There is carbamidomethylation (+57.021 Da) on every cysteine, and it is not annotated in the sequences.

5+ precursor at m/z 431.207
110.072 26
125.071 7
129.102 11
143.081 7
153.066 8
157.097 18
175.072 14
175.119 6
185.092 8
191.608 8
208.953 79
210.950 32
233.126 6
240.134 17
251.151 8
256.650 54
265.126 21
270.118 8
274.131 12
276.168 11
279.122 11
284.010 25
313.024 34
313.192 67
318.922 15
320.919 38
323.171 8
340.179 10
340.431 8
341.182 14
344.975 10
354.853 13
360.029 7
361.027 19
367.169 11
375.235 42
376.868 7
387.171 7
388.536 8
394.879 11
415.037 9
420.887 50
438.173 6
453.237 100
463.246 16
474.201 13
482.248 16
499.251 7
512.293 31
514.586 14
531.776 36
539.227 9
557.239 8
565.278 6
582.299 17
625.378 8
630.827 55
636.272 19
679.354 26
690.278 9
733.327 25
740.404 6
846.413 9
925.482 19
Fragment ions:
110.072 → imm(H)
157.097 → internal SP-CO
175.119 → y1
185.092 → internal SP
240.134 → b2-H2O
251.151 → internal IH
256.650 → y4++
276.168 → y2
313.192 → y5++
341.182 → b3-CH4SO
354.853 → y9+++
375.235 → y3
387.171 → b3-H2O
388.536 → y10+++
420.887 → y11+++
438.173 → b8-NH3++
453.237 → y12+++
463.246 → y8++
474.201 → b4-H2O
482.248 → y13+++
512.293 → y4
531.776 → y9++
582.299 → y10++
625.378 → y5
630.827 → y11++
636.272 → internal PTHGQD
679.354 → y12++
690.278 → b6-H2O
740.404 → y6
925.482 → y8
ID: EKM[Oxidation]STDSPPTHGQDIHVTR
Reliability: 99%
Alternative assignments: none
Calculated mass: 2151.0015 Da; Share of listed intensity explained: 59%; Protein: Spermatogenesis-associated protein 19, mitochondrial (SPATA19, Q7Z5L4); Location: 69-87; Protein's organism: Homo sapiens; Neutral mass: 2150.999 Da

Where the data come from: The sample comes from Homo sapiens. The digesting enzyme was trypsin. Fragment ions were generated by HCD.